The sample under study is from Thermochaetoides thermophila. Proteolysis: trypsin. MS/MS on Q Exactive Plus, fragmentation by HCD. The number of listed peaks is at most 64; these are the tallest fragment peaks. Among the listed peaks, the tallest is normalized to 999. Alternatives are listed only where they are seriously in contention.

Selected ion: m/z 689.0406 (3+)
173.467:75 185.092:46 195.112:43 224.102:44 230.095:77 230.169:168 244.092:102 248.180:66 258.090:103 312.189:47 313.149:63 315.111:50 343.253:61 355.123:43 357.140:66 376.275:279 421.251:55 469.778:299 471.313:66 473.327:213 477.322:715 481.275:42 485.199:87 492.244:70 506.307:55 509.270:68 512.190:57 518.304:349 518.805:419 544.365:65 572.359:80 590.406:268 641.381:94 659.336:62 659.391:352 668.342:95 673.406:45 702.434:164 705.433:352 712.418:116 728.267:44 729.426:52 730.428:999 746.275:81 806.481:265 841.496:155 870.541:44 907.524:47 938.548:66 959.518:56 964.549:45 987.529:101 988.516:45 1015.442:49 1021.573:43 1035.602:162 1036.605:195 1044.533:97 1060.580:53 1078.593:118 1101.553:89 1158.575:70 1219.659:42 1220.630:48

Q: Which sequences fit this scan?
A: [TMT6plex]-LQTSAPC[Carbamidomethyl]GGGTTDITK[TMT6plex] (0.90)

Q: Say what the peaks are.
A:
376.275: y1
477.322: y2
590.406: y3
705.433: y4
806.481: y5
907.524: y6
964.549: y7
1021.573: y8
1078.593: y9
668.342: y11++
343.253: b1
471.313: b2
572.359: b3
659.391: b4
730.428: b5
1044.533: b8
1101.553: b9
1158.575: b10
1060.580: y9-H2O
659.336: y11-H2O++
641.381: b4-H2O
712.418: b5-H2O
544.365: a3
702.434: a5
230.095: PC[Carbamidomethyl]-CO internal
258.090: PC[Carbamidomethyl] internal
315.111: PC[Carbamidomethyl]G internal
230.169: whole tag